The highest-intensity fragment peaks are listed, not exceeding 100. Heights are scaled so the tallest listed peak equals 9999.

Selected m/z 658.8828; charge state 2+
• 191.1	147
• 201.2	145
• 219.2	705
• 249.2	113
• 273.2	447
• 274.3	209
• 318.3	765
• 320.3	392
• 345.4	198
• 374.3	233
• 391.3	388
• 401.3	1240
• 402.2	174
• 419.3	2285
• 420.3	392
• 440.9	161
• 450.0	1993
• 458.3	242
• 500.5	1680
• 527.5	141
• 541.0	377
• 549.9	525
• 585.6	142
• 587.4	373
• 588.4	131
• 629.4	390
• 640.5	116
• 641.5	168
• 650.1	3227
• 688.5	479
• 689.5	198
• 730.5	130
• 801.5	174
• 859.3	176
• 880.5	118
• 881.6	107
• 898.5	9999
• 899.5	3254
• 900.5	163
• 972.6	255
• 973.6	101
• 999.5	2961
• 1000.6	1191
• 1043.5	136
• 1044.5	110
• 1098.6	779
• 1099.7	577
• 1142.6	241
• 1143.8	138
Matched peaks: 898.5 [y8]; 899.5 [y8 M+1]; 650.1 [parent-H2O++]; 999.5 [y9]; 419.3 [b4]; 450.0 [y8++]; 500.5 [y9++]; 401.3 [b4-H2O or y7++]; 1000.6 [y9 M+1]; 1098.6 [y10]; 318.3 [b3]; 219.2 [b2]; 1099.7 [y10 M+1]; 549.9 [y10++]; 688.5 [y6]; 420.3 [b4 M+1]; 629.4 [b6]; 391.3 [a4]; 541.0 [y10-H2O++]; 587.4 [y5]; 972.6 [b9]; 458.3 [y4]; 1142.6 [b11]; 689.5 [y6 M+1]; 588.4 [y5 M+1]; 973.6 [b9 M+1]
Potential peptides: {"FAVTPLTEIAVR": "secure, 99%"}
Chemical formula: C61H101N15O17
Theoretical neutral mass: 1315.7500 Da
Error: +0.8 ppm
Matched intensity: 90%
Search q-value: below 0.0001

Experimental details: Species listed for the study: Bathymodiolus thermophilus and Bathymodiolus azoricus. Sample conditions: material: gill tissue. Protease for the digest: trypsin. MS2 resolution: low (0.5 m/z tolerance).